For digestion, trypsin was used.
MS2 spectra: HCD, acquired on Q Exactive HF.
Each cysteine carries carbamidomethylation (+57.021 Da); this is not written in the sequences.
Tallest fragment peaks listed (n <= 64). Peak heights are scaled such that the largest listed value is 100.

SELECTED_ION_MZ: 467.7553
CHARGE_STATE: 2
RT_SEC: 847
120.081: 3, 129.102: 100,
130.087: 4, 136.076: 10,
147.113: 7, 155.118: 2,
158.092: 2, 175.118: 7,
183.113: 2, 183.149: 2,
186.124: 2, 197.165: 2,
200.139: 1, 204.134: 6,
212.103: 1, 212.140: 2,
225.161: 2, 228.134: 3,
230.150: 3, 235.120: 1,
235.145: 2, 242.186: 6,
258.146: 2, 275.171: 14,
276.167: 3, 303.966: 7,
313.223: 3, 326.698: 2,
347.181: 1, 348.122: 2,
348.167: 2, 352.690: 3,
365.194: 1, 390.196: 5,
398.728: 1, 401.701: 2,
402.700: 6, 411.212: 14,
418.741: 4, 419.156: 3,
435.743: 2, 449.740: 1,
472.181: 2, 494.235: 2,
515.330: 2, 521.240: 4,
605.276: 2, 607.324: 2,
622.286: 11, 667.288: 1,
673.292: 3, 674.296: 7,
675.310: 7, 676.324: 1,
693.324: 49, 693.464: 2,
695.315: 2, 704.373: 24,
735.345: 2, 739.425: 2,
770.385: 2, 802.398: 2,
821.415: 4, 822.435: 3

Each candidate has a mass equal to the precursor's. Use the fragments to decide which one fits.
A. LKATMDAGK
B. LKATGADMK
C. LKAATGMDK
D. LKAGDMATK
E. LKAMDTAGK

Choice A, LKATMDAGK. The number of matched b and y ions is 11 for A, 8 for B, 7 for C, 7 for D and 9 for E.

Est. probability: 0.99
Annotation:
147.11  y1
204.13  y2
275.17  y3
390.20  y4
521.24  y5
622.29  y6
693.32  y7
821.42  y8
411.21  y8 2+
242.19  b2
313.22  b3
129.10  y1-H2O
130.09  y1-NH3
186.12  y2-H2O
258.15  y3-NH3
675.31  y7-H2O
402.70  y8-NH3 2+
225.16  b2-NH3
770.39  b8-H2O
348.12  int. TMD
419.16  int. ATMD